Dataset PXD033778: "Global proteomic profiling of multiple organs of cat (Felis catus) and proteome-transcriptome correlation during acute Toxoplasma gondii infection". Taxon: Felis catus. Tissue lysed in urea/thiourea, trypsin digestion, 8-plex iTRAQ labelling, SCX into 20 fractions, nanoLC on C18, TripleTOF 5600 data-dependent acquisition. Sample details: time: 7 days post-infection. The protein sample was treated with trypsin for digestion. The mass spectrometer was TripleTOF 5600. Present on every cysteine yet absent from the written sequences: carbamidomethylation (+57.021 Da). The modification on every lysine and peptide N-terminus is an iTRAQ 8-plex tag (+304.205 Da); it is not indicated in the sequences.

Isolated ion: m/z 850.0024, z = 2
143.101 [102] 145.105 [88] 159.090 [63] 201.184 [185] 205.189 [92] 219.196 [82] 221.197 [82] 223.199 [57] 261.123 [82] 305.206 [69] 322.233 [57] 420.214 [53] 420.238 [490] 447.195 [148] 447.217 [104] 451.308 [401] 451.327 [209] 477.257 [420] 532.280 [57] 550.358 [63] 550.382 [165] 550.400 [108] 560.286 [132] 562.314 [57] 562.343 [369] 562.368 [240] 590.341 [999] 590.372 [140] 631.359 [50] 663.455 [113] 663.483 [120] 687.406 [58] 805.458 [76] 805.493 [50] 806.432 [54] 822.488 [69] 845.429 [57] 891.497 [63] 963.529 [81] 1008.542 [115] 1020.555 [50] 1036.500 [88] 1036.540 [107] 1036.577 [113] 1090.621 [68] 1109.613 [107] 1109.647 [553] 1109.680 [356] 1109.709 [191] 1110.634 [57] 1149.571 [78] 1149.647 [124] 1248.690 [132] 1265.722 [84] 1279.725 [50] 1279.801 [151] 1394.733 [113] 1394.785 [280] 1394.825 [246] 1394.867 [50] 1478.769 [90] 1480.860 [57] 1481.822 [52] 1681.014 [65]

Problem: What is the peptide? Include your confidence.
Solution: DGIPYWIVK
Confidence: high, 99%

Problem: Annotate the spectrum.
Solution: {"y(1) +K": 451.327, "y(2) +V": 550.382, "y(3) +I": 663.483, "y(6) +PYW": 1109.680, "b(1) +D": 420.238, "b(2) +G": 477.257, "b(3) +I": 590.341, "b(4) +P": 687.406, "b(6) +YW": 1036.540, "b(7) +I": 1149.647, "b(8) +V": 1248.690, "a(3)": 562.343, "a(6)": 1008.542, "internal IPYW": 560.286, "immonium W": 159.090}

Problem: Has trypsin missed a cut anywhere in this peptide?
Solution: The peptide contains none.

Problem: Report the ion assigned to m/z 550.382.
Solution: Identity of m/z 550.382: y(2) - the last 2 residues (VK), charge 1+.